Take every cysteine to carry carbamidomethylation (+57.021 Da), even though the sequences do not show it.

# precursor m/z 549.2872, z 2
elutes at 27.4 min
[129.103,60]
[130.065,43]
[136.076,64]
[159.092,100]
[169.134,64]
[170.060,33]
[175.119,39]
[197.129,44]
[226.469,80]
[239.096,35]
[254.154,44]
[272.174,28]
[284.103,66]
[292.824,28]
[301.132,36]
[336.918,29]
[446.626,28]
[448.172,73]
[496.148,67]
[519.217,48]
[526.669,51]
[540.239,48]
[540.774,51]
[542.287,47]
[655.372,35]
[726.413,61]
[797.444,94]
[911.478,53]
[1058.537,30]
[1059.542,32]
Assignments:
y1+ +R: 175.119
y4+ +MVH: 542.287
y5+ +I: 655.372
y6+ +A: 726.413
y7+ +A: 797.444
y8+ +N: 911.478
b2+ +WN: 301.132
b2-NH3+: 284.103
precursor-NH3++: 540.774
Imm-W: 159.092
Peptide call: WNAAIMVHR [0.99]
Modifications: none
Molecular formula: C49H76N16O11S
Error: -0.2 ppm
Explained intensity: 39%
Bonds covered: 6 of 8
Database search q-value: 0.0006
Order not fixed by the main ion series: M6-H8

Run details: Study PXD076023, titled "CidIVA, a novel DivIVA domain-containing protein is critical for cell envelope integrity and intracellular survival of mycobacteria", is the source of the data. Recorded for this sample: organism: Mycobacterium smegmatis; material: cell lysate immunoprecipitate; treatment: anti-FLAG pull-down; time: 12 h growth. The protein sample was treated with trypsin for digestion. Spectra were acquired by HCD fragmentation; the instrument was orbitrap.